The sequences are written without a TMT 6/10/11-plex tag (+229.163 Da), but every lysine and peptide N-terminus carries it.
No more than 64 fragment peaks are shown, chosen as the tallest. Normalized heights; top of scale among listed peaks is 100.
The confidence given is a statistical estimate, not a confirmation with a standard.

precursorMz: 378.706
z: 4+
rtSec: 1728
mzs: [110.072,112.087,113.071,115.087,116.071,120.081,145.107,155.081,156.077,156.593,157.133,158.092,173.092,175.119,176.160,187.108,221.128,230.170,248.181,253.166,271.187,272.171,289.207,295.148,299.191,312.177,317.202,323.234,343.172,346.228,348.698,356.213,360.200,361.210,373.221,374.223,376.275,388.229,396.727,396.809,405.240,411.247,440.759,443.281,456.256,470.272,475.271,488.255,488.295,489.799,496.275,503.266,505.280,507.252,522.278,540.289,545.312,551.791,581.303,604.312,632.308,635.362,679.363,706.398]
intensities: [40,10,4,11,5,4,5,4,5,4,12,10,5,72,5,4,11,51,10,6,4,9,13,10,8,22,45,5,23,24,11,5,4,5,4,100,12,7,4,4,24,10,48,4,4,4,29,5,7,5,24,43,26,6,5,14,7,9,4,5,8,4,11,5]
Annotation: y1 (175.119) | y2 (312.177) | y2++ (156.593) | y3 (411.247) | y4 (540.289) | y5++ (348.698) | y6++ (405.240) | y7++ (440.759) | y8++ (505.280) | b1 (317.202) | b2 (374.223) | b3 (503.266) | b4 (632.308) | y1-NH3 (158.092) | y2-NH3 (295.148) | y4-H2O (522.278) | y5-NH3 (679.363) | y6-NH3++ (396.727) | y8-H2O++ (496.275) | b2-H2O (356.213) | a1 (289.207) | a2 (346.228) | a3 (475.271) | a4 (604.312) | internal EAIR (470.272) | imm. H (110.072) | imm. R-NH3 (112.087) | intact tag (230.170)
Putative peptide: SGEEAIREVHR (0.99)
Mods: only the fixed ones | Chemical formula: C60[13C]4H107N20[15N]O21 | Calculated mass: 1510.8055 Da | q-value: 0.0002 | Species: Equus caballus | Stretches of unproven order: none

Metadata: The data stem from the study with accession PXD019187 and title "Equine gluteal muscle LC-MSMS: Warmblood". The origin of the sample is Equus caballus. Proteolysis: trypsin. Recorded on Q Exactive HF.